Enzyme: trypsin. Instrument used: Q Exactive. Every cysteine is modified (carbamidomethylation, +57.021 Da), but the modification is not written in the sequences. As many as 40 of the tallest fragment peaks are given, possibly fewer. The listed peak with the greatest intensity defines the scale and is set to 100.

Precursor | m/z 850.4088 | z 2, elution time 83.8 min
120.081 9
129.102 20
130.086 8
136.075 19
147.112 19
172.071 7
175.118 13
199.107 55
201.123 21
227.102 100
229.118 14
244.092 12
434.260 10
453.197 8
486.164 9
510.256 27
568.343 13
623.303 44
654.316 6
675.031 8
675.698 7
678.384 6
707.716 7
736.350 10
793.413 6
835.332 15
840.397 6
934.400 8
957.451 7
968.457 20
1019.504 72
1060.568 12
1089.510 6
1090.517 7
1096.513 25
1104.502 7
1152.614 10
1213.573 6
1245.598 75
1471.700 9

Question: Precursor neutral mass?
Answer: 1698.803 Da, from (m/z − 1.00728) × 2.

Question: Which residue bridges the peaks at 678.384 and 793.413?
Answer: The gap equals 115.029 and corresponds to aspartate (D), which has a residue mass of 115.027.

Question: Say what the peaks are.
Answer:
129.102 → y1-H2O
130.086 → y1-NH3
147.112 → y1
199.107 → int(EP-CO)
201.123 → a2
227.102 → int(EP)
229.118 → b2
434.260 → y4
453.197 → int(EPEP)
510.256 → y9(2+)
623.303 → y11(2+)
678.384 → y6
736.350 → y13(2+)
793.413 → y7
1019.504 → y9
1245.598 → y11
1471.700 → y13

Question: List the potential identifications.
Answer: VEPEPEPEDMISTVK, almost certain, 99%

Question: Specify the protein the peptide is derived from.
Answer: Tyrosine-protein kinase BAZ1B (BAZ1B, A0A671XAM0), residues 819 to 833.

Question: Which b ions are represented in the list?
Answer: b2.

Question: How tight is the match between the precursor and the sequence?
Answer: Taking 850.4084 as the calculated m/z, the error equals +0.5 ppm.